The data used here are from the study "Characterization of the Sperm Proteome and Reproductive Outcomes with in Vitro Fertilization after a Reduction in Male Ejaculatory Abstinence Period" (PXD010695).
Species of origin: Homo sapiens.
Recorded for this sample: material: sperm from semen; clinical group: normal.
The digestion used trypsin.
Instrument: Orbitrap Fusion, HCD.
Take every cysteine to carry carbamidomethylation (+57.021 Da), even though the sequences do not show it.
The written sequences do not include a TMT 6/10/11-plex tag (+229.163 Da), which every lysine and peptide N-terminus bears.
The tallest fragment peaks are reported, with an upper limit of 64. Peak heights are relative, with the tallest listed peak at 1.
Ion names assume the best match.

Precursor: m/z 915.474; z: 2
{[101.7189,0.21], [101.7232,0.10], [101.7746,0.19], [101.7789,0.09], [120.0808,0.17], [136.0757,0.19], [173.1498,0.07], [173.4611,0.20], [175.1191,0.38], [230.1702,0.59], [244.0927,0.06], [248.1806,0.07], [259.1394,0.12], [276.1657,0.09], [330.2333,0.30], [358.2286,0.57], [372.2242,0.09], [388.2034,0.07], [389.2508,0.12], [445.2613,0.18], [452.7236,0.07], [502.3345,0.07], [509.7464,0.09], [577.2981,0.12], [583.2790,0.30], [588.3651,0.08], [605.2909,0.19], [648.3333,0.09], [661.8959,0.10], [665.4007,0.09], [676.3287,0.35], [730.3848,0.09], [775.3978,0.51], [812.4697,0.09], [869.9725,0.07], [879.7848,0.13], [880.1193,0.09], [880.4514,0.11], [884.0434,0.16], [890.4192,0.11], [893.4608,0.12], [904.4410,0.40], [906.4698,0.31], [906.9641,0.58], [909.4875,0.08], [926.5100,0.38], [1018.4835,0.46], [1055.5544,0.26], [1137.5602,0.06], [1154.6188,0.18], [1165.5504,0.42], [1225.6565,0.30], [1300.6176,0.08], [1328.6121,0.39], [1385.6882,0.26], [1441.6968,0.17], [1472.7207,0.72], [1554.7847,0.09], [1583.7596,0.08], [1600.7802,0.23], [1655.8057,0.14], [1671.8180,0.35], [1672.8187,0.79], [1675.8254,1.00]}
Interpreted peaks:
- y1, 175.1191
- y2, 276.1657
- y3, 389.2508
- y4, 502.3345
- y5, 665.4007
- y6, 812.4697
- y7, 926.5100
- y8, 1055.5544
- y9, 1154.6188
- y10, 1225.6565
- y11, 1385.6882
- y12, 1472.7207
- b1, 358.2286
- b2, 445.2613
- b3, 605.2909
- b4, 676.3287
- b5, 775.3978
- b6, 904.4410
- b7, 1018.4835
- b8, 1165.5504
- b9, 1328.6121
- b10, 1441.6968
- b11, 1554.7847
- y2-17, 259.1394
- y3-17, 372.2242
- y7-17, 909.4875
- a1, 330.2333
- a3, 577.2981
- a4, 648.3333
- a8, 1137.5602
- a9, 1300.6176
- parent-18(2+), 906.4698
- parent-17(2+), 906.9641
- int EN, 244.0927
- immonium F, 120.0808
- immonium Y, 136.0757
- whole tag, 230.1702
Possible sequences:
#1 QSCAVENFYILTR (99%)
Theoretical neutral mass: 1828.9345 Da
Bond coverage: 12 of 12
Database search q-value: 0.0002
Source protein: Prostate and testis expressed protein 2 (PATE2, Q6UY27)
Organism: Homo sapiens
Observed mass: 1828.933 Da